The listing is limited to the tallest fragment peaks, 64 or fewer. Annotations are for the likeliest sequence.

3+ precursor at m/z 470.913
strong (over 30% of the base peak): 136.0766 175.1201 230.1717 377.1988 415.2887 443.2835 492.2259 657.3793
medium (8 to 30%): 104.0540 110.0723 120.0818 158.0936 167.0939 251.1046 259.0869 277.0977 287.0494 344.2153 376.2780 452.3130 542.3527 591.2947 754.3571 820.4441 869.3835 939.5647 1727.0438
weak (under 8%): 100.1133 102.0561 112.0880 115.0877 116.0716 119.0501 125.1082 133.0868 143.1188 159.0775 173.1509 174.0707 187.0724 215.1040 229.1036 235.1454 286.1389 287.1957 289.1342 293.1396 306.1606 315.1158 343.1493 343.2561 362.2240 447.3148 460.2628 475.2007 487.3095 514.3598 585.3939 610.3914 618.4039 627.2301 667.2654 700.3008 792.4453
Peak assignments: 104.0540 -> imm M, 112.0880 -> imm R-NH3, 136.0766 -> imm Y, 158.0936 -> y1-NH3, 159.0775 -> internal DA-CO, 175.1201 -> y1, 187.0724 -> internal DA, 215.1040 -> internal VD, 230.1717 -> tag ion, 286.1389 -> internal VDA, 287.1957 -> b1, 289.1342 -> y2-NH3, 306.1606 -> y2, 344.2153 -> b2, 377.1988 -> y3, 415.2887 -> a3, 443.2835 -> b3, 475.2007 -> y4-NH3, 492.2259 -> y4, 514.3598 -> a4, 542.3527 -> b4, 591.2947 -> y5, 657.3793 -> b5, 754.3571 -> y6, 792.4453 -> a6, 820.4441 -> b6, 869.3835 -> y7
Suggested sequence: [TMT6plex]-GGVVDYVDAMR
Conf.: confident
Modified residues: a TMT 6/10/11-plex tag on the N-terminus
Formula: C58[13C]4H100N15[15N]O19S
Explained intensity: 69%
Bonds covered: 10 of 10
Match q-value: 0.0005
Precursor neutral mass: 1409.717 Da

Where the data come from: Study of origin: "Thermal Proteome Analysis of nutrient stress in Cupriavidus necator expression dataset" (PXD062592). The sample was taken from Cupriavidus necator H16. Conditions of this sample: strain: H16; material: cells. The digesting enzyme was trypsin. The mass spectrometer used for acquisition was Q Exactive. Multiply charged fragments may be listed at their singly charged m/z, since the data were charge-deconvoluted.